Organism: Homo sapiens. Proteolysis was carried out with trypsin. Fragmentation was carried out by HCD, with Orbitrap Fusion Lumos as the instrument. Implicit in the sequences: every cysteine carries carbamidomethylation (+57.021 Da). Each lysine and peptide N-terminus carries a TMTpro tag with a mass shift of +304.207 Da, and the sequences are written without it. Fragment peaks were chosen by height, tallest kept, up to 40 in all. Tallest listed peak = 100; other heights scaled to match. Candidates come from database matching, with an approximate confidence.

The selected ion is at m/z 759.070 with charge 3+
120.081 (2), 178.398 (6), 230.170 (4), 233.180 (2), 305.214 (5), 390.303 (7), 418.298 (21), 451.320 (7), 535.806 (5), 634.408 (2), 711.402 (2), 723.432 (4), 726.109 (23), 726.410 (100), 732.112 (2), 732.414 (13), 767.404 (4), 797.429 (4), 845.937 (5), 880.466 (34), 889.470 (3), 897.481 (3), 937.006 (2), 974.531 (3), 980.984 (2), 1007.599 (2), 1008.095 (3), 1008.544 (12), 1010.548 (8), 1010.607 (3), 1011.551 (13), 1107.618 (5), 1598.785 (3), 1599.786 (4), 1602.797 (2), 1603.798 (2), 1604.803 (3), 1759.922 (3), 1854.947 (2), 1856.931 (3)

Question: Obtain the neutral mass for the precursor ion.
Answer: It comes to 2274.188 Da, via (m/z − 1.00728) × 3.

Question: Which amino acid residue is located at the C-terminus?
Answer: Lysine (K)

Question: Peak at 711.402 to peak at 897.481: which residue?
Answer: With a residue mass of 186.079, tryptophan (W) matches the gap of 186.079.

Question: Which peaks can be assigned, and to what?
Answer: 726.410 is p-H3PO4(3+); 418.298 is b_1; 451.320 is y_1; 390.303 is a_1; 305.214 is whole tag; 1107.618 is y_6; 535.806 is b_7-H3PO4(2+); 797.429 is y_10(2+); 1759.922 is y_12-H3PO4; 897.481 is y_4; 711.402 is y_3

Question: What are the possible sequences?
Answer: IPS[+79.9663]WSGRPIWMEK
ID confidence: high
Could also be: IPSWS[+79.9663]GRPIWMEK - very low

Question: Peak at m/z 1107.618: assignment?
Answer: m/z 1107.618 represents y_6, namely the last 6 residues (PIWMEK), charge 1+.

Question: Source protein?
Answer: Serine/threonine-protein kinase D3 (PRKD3, O94806), residues 250 to 262.

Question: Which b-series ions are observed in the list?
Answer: b1.

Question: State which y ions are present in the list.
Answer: y1, y3, y4, y6 and y10.